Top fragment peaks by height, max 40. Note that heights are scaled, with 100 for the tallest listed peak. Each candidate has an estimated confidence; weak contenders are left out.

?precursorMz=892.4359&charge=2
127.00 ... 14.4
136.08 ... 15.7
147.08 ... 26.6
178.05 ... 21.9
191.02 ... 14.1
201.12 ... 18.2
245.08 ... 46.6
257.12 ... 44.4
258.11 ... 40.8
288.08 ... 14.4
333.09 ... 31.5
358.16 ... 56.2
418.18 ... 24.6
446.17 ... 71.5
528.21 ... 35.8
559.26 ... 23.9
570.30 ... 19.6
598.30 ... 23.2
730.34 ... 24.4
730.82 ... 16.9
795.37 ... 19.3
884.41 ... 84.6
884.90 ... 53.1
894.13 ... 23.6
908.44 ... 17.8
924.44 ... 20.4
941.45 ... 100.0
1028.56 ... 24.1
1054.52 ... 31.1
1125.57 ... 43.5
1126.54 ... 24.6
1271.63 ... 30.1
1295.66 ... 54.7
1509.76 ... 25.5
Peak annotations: 147.08: y1 +Q, 884.41: y8, 941.45: y9 +G, 1054.52: y10 +I, 1125.57: y11 +A, 1295.66: y13 +GL, 245.08: b2 +ED, 358.16: b3 +L, 730.34: b7, 598.30: b12(2+), 1509.76: b15 +SNI, 257.12: y2-H2O, 258.11: y2-NH3, 528.21: b5-H2O
Call: EDLMGLAIGTHGSNIQQ
Probability: 99%
Chemical formula: C74H122N22O27S
Intensity explained: 56%
Bonds covered: 10 of 16
Organism: Homo sapiens
Observed mass: 1782.857 Da

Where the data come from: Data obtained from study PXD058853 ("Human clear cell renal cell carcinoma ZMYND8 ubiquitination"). The sample was taken from Homo sapiens. The study asks how the ubiquitin ligase adaptor SPOP modifies ZMYND8 in clear cell renal cell carcinoma and drives mTOR inhibitor resistance. For this dataset, tagged ZMYND8 was co-expressed with ubiquitin and SPOP in 293T cells and immunopurified (anti-HA or anti-Flag) to map ubiquitination sites. Conditions of this sample: strain: HEK293T; material: cell lysate immunoprecipitate; genotype: overexpression of tagged ZMYND8, ubiquitin and SPOP. Proteins were proteolysed with trypsin. The spectra were recorded on LTQ Orbitrap Elite. Note that fragments of known charge are reported as if singly charged.